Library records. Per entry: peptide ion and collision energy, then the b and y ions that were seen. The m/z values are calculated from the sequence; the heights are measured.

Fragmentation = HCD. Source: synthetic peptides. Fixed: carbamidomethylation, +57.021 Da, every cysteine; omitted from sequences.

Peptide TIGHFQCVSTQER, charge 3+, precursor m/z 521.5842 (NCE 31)
175.119 Th / 11.4 y1
215.139 Th / 10.8 b2
267.138 Th / 2.5 y4(2+)
304.162 Th / 4.5 y2
342.677 Th / 5.4 b6(2+)
409.219 Th / 3.3 b4
422.692 Th / 6.1 b7(2+)
432.220 Th / 12.1 y3
533.268 Th / 22.5 y4
556.288 Th / 3.7 b5
620.300 Th / 100.0 y5
646.296 Th / 4.6 y10(2+)
674.807 Th / 21.1 y11(2+)
684.346 Th / 9.6 b6
719.368 Th / 16.6 y6
731.349 Th / 6.4 y12(2+)
844.377 Th / 13.7 b7
879.399 Th / 8.8 y7
1007.457 Th / 6.4 y8
1154.526 Th / 11.8 y9

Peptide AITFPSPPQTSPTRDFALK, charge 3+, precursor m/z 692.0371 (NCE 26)
147.113 Th / 1.1 y1
185.128 Th / 10.1 b2
260.197 Th / 0.9 y2
286.176 Th / 13.9 b3
331.234 Th / 0.3 y3
433.245 Th / 2.3 b4
478.302 Th / 1.4 y4
530.297 Th / 0.3 b5
593.329 Th / 0.2 y5
617.329 Th / 0.3 b6
680.865 Th / 1.5 y12(2+)
729.391 Th / 27.6 y13(2+)
772.907 Th / 7.8 y14(2+)
821.433 Th / 100.0 y15(2+)
872.439 Th / 0.2 b16(2+)
894.968 Th / 11.8 y16(2+)
945.491 Th / 21.3 y17(2+)
947.531 Th / 0.9 y8
1034.563 Th / 0.3 y9
1135.611 Th / 0.3 y10
1360.722 Th / 0.9 y12
1457.775 Th / 0.4 y13
1544.807 Th / 0.2 y14

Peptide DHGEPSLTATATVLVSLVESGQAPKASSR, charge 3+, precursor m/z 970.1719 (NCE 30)
175.119 Th / 24.8 y1
253.093 Th / 100.0 b2
310.115 Th / 38.6 b3
349.183 Th / 12.0 y3
419.190 Th / 6.3 b8(2+)
420.220 Th / 11.9 y4
439.157 Th / 96.3 b4
451.246 Th / 14.9 y9(2+)
494.762 Th / 9.3 y10(2+)
505.233 Th / 16.5 b10(2+)
540.751 Th / 11.1 b11(2+)
559.283 Th / 13.1 y11(2+)
591.275 Th / 26.8 b12(2+)
608.818 Th / 16.2 y12(2+)
640.810 Th / 18.0 b13(2+)
645.368 Th / 55.5 y6
697.352 Th / 25.1 b14(2+)
708.876 Th / 7.6 y14(2+)
716.405 Th / 27.3 y7
736.326 Th / 15.8 b7
746.886 Th / 8.6 b15(2+)
790.402 Th / 7.3 b16(2+)
814.952 Th / 7.1 y16(2+)
837.374 Th / 14.1 b8
844.464 Th / 19.5 y8
901.485 Th / 52.6 y9
908.411 Th / 21.2 b9
960.999 Th / 6.8 b19(2+)
988.517 Th / 72.5 y10
1001.052 Th / 6.2 y20(2+)
1009.458 Th / 7.4 b10
1036.571 Th / 9.7 y21(2+)
1080.496 Th / 12.2 b11
1087.095 Th / 7.0 y22(2+)
1117.560 Th / 97.6 y11
1181.543 Th / 25.1 b12
1187.153 Th / 6.1 y24(2+)
1216.628 Th / 72.1 y12
1235.679 Th / 34.8 y25(2+)
1280.612 Th / 19.8 b13
1328.711 Th / 9.5 y27(2+)
1329.712 Th / 35.4 y13
1393.696 Th / 12.6 b14
1416.744 Th / 66.2 y14
1515.812 Th / 36.1 y15
1628.897 Th / 16.1 y16
1727.965 Th / 8.4 y17
1829.013 Th / 7.1 y18

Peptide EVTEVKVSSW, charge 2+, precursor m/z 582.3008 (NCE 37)
205.097 Th / 100.0 y1
229.118 Th / 25.2 b2
292.129 Th / 28.3 y2
330.166 Th / 24.0 b3
379.161 Th / 6.5 y3
459.209 Th / 4.8 b4
478.230 Th / 6.1 y4
606.325 Th / 43.9 y5
705.393 Th / 39.8 y6
785.440 Th / 3.5 b7
834.436 Th / 13.4 y7
935.483 Th / 16.7 y8

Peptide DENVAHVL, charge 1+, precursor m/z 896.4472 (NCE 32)
231.170 Th / 2.8 y2
245.077 Th / 22.4 b2
359.120 Th / 64.9 b3
368.229 Th / 50.0 y3
439.266 Th / 14.1 y4
458.188 Th / 40.1 b4
529.225 Th / 33.8 b5
538.335 Th / 3.9 y5
652.378 Th / 3.4 y6
666.284 Th / 100.0 b6
765.353 Th / 28.2 b7

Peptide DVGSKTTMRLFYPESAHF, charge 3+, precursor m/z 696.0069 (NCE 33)
166.086 Th / 36.1 y1
215.103 Th / 41.7 b2
244.129 Th / 5.5 b5(2+)
272.124 Th / 24.6 b3
303.145 Th / 100.0 y2
344.158 Th / 10.3 y6(2+)
359.156 Th / 7.6 b4
374.182 Th / 10.1 y3
461.214 Th / 12.2 y4
487.251 Th / 1.4 b5
488.748 Th / 5.6 b9(2+)
545.290 Th / 2.6 b10(2+)
588.299 Th / 5.7 b6
618.824 Th / 3.7 b11(2+)
687.310 Th / 30.1 y6
699.337 Th / 3.2 y11(2+)
700.356 Th / 14.1 b12(2+)
748.882 Th / 3.3 b13(2+)
749.861 Th / 11.4 y12(2+)
800.385 Th / 21.8 y13(2+)
813.403 Th / 9.7 b14(2+)
850.373 Th / 5.8 y7
856.919 Th / 9.1 b15(2+)
864.432 Th / 7.8 y14(2+)
892.438 Th / 6.1 b16(2+)
907.948 Th / 3.1 y15(2+)
936.459 Th / 19.3 y16(2+)
997.441 Th / 2.7 y8
1236.641 Th / 2.9 b11
1399.704 Th / 2.4 b12

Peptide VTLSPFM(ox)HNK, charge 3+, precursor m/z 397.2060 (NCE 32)
147.113 Th / 30.0 y1
201.123 Th / 44.4 b2
261.156 Th / 23.7 y2
346.663 Th / 6.1 y5(2+)
395.189 Th / 100.0 y6(2+)
398.215 Th / 35.8 y3
401.239 Th / 2.0 b4
438.705 Th / 44.1 y7(2+)
465.231 Th / 5.1 b8(2+)
495.247 Th / 2.7 y8(2+)
545.250 Th / 21.8 y4
545.771 Th / 0.9 y9(2+)
692.318 Th / 28.2 y5
789.371 Th / 45.2 y6
876.403 Th / 26.9 y7
989.487 Th / 1.1 y8

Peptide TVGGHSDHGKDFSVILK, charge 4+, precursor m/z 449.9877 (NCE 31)
147.113 Th / 68.8 y1
187.144 Th / 5.2 y3(2+)
201.123 Th / 30.6 b2
258.145 Th / 5.9 b3
260.197 Th / 35.4 y2
326.158 Th / 2.7 b10(3+)
373.281 Th / 10.7 y3
449.242 Th / 4.5 y12(3+)
452.225 Th / 3.0 b5
472.349 Th / 5.8 y4
494.928 Th / 20.3 y13(3+)
513.935 Th / 11.5 y14(3+)
532.943 Th / 100.0 y15(3+)
559.381 Th / 5.9 y5
565.965 Th / 10.6 y16(3+)
572.330 Th / 22.1 y10(2+)
673.359 Th / 18.5 y12(2+)
798.910 Th / 4.1 y15(2+)
821.477 Th / 11.5 y7

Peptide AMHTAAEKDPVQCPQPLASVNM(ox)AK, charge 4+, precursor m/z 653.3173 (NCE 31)
147.113 Th / 9.1 y1
218.150 Th / 3.0 y2
221.099 Th / 1.3 b4(2+)
340.144 Th / 23.4 b3
365.185 Th / 8.7 y3
420.705 Th / 1.8 b8(2+)
427.208 Th / 7.8 b12(3+)
441.191 Th / 13.7 b4
473.755 Th / 34.5 y9(2+)
478.219 Th / 8.9 b9(2+)
479.228 Th / 31.2 y4
480.552 Th / 8.6 b13(3+)
512.229 Th / 13.9 b5
512.903 Th / 2.0 b14(3+)
526.745 Th / 7.9 b10(2+)
555.589 Th / 2.1 b15(3+)
576.279 Th / 32.3 b11(2+)
578.297 Th / 19.2 y5
583.266 Th / 13.5 b6
587.940 Th / 4.6 b16(3+)
640.309 Th / 58.9 b12(2+)
649.313 Th / 9.6 b18(3+)
665.329 Th / 54.4 y6
666.326 Th / 21.1 y12(2+)
678.324 Th / 2.3 b19(3+)
700.347 Th / 3.2 y19(3+)
712.308 Th / 32.9 b7
720.324 Th / 98.8 b13(2+)
730.355 Th / 4.3 y13(2+)
736.366 Th / 100.0 y7
768.850 Th / 10.6 b14(2+)
798.373 Th / 1.5 b22(3+)
828.416 Th / 1.7 y15(2+)
832.880 Th / 42.5 b15(2+)
840.403 Th / 6.8 b8
849.450 Th / 16.9 y8
881.406 Th / 1.9 b16(2+)
946.503 Th / 61.8 y9
955.430 Th / 12.0 b9
1052.483 Th / 1.8 b10
1151.551 Th / 8.2 b11
1279.610 Th / 7.1 b12
1439.641 Th / 3.2 b13